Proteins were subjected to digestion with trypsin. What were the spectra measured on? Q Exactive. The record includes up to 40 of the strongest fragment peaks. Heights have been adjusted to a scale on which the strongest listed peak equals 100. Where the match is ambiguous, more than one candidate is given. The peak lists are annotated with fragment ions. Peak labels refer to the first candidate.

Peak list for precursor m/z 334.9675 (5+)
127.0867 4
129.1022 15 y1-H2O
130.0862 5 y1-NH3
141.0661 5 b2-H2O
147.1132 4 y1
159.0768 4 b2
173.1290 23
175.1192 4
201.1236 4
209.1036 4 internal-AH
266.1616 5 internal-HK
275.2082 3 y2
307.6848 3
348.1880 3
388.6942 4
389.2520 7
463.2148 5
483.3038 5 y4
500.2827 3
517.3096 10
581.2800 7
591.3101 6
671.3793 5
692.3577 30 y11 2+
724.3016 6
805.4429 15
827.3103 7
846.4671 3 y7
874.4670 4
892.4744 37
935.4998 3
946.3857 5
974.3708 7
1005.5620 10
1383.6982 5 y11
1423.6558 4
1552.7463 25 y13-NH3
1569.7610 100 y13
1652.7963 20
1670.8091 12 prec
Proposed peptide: TGEERHDCFLAHKK - 99%
PTMs: none; Chemical formula: C71H111N23O22S; Calculated monoisotopic mass: 1669.7995 Da; Error: +1.0 ppm; Share of listed intensity explained: 52%; Measured neutral mass: 1669.801 Da; Order not shown by the fragments: E4-D7, C8-L10, A11-H12
Looks chimeric with: LSITKDNSK (3+, m/z 335.86): b2 at 201.1236, y3 at 348.1880, y4 at 463.2148, y5 at 591.3101, y7 at 805.4429, y8 at 892.4744